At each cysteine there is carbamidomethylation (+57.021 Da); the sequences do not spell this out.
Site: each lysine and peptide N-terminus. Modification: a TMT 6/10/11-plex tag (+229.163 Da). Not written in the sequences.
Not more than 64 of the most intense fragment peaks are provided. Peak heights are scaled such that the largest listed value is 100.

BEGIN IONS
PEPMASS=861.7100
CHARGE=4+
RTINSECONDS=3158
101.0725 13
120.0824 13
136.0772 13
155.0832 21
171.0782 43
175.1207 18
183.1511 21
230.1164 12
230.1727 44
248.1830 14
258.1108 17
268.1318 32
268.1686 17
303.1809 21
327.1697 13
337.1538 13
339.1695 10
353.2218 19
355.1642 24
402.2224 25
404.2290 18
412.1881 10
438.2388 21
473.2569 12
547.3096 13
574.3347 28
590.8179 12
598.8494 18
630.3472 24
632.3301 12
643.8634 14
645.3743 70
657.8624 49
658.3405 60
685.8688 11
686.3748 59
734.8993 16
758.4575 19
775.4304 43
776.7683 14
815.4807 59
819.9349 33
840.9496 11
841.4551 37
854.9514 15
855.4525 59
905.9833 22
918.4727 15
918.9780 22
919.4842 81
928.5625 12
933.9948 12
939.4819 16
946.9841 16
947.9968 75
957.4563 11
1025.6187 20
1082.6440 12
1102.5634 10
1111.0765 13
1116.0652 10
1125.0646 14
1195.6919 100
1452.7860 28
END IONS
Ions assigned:
y1	175.1207
y3	303.1809
y4	404.2290
y6	574.3347
y7	645.3743
y8	758.4575
y9	815.4807
y10	928.5625
y11	1025.6187
y12	1082.6440
y13	1195.6919
y16	1452.7860
y17^2	775.4304
b2	402.2224
b3	473.2569
b5	658.3405
b8	957.4563
b9^2	657.8624
b10^2	686.3748
b11^2	734.8993
b13^2	819.9349
b14^2	855.4525
b15^2	919.4842
b16^2	947.9968
b20^2	1125.0646
b16-17^2	939.4819
b20-18^2	1116.0652
a5	630.3472
int. GP	155.0832
int. P(ox)G	171.0782
int. TGA	230.1164
int. P(ox)GS	258.1108
int. GPP(ox)	268.1318
int. GPL	268.1686
int. PP(ox)GA	339.1695
int. PP(ox)GS	355.1642
int. P(ox)GPLG	438.2388
Imm-Q	101.0725
tag ion	230.1727
Proposed sequence: GDAGQP(ox)GEKGPP(ox)GAQGPP(ox)GSP(ox)GPLGIAGLTGAR (more likely than not)

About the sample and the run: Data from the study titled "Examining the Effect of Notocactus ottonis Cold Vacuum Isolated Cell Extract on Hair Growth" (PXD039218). The sample: organism: Mus musculus; material: skin; treatment: vehicle (propylene glycol, ethanol, water); time: 1 week; fraction: 4. Peptides were produced with trypsin as the protease. MS/MS on Q Exactive, fragmentation by HCD.